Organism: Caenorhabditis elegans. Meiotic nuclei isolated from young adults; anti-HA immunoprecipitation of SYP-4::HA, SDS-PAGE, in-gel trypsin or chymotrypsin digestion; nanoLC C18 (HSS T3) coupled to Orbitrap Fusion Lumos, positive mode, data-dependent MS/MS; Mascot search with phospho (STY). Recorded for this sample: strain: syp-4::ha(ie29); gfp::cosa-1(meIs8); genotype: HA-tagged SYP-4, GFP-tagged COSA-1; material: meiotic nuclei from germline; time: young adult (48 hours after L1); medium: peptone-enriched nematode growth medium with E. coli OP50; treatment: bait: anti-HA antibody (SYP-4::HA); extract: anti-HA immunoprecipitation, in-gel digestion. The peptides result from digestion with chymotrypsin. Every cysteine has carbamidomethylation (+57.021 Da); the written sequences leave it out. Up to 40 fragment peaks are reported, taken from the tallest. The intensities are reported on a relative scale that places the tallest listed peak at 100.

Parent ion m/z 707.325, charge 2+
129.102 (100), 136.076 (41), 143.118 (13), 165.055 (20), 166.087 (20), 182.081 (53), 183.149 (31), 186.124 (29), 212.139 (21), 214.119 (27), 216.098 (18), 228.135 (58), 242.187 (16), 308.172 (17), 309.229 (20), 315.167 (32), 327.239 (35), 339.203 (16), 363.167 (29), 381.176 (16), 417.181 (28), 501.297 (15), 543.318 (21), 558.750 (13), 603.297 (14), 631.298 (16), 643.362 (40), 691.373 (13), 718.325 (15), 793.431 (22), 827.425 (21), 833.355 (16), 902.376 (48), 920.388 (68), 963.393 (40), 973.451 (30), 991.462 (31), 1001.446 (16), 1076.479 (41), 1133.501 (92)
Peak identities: 136.076 is imm Y, 143.118 is a2, 182.081 is y1, 214.119 is internal VGG, 308.172 is b3, 417.181 is b8^2, 603.297 is a6, 631.298 is b6, 718.325 is b7, 833.355 is b8, 902.376 is b9-H2O, 920.388 is b9, 1001.446 is b10-H2O, 1076.479 is b11, 1133.501 is b12
Top hit: GIHGEHSDSVGGVY
Posterior probability: 99%
Alternative assignments: n/a
Modifications: none
Calculated mass: 1412.6321 Da
Share of listed intensity explained: 42%
Bond coverage: 8 of 13
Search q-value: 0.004
From protein: arginine kinase (CELE_F32B5.1, O01854)
Protein positions: 380-393
Species: Caenorhabditis elegans
Observed mass: 1412.635 Da